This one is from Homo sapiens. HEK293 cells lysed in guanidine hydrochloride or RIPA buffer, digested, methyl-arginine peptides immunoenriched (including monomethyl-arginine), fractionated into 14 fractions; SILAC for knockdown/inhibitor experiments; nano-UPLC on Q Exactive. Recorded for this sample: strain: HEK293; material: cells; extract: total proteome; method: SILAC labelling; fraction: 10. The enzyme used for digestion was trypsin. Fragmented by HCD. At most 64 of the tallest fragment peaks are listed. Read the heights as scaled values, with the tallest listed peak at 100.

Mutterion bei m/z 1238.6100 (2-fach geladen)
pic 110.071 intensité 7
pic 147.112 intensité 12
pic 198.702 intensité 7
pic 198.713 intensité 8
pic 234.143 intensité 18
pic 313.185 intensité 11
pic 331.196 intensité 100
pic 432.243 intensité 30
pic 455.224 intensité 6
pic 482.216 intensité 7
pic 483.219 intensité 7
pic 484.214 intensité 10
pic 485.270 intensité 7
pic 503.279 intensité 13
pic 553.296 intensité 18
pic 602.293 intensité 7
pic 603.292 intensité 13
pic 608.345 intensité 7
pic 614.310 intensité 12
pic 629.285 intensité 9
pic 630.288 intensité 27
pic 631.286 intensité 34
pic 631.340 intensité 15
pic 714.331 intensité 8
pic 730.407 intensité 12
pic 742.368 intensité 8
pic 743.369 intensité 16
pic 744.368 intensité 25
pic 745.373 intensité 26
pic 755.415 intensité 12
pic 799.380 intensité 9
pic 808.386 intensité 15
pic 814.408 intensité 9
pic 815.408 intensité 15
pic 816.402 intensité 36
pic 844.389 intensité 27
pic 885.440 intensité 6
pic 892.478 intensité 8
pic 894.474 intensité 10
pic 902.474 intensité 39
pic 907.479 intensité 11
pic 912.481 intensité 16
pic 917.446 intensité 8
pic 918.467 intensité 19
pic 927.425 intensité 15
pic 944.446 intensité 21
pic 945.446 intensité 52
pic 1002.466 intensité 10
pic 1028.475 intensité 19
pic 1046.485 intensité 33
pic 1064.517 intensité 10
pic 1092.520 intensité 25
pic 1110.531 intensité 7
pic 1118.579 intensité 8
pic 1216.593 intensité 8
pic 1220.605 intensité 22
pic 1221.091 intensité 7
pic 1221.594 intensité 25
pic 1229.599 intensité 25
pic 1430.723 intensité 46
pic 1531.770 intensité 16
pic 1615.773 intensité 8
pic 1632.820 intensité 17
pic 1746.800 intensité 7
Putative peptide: VANTSSFHTTPNTSLGMVQATPSK, probability 0.99
Theoretical neutral mass: 2475.2064 Da
Mass error: -0.4 ppm
From protein: Mitotic checkpoint serine/threonine-protein kinase BUB1 (BUB1, O43683)
Taxon: Homo sapiens
Neutral mass: 2475.205 Da
Peak annotations: H immonium 110.071 | y1 147.112 | y2 234.143 | y3-H2O 313.185 | y3 331.196 | y4 432.243 | b5-H2O 455.224 | y5-H2O 485.270 | y5 503.279 | y6-NH3 614.310 | y6 631.340 | b14-H2O++ 714.331 | y7 730.407 | b16-H2O++ 799.380 | b16++ 808.386 | b8 844.389 | y17++ 885.440 | a9 917.446 | y9 918.467 | b9-H2O 927.425 | b9 945.446 | b10-H2O 1028.475 | b10 1046.485 | y11 1118.579 | prec-H2O++ 1229.599 | y14 1430.723 | y15 1531.770 | b16 1615.773 | y16 1632.820 | b17 1746.800